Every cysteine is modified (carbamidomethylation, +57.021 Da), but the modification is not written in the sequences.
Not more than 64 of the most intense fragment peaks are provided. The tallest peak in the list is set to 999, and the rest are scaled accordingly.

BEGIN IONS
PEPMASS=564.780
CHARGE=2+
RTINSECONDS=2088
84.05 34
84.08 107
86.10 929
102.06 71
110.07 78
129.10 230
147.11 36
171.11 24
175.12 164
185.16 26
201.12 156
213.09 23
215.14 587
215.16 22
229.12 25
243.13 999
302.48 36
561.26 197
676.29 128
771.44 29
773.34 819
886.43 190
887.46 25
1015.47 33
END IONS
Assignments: 175.12 [y1 +R], 561.26 [y4 +EQE], 676.29 [y5 +D], 773.34 [y6 +P], 886.43 [y7 +L], 1015.47 [y8 +E], 243.13 [b2 +LE], 215.14 [a2], 213.09 [int(PD)], 84.05 [Imm-E-H2O], 86.10 [Imm-L/I], 102.06 [Imm-E]
ID: LELPDEQER
Estimated confidence: confident
Could also be: none found
Mods: none
Molecular formula: C47H77N13O19
Theoretical neutral mass: 1127.5459 Da
Backbone bonds with an ion: 6 of 8
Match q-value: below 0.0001
Residues whose order the peaks leave open: E6-E8

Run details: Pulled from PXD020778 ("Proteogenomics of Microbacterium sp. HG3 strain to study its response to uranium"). Taxonomy: Microbacterium sp. Conditions of this sample: strain: HG3. For digestion, trypsin was used. Instrument for these spectra: Q Exactive HF.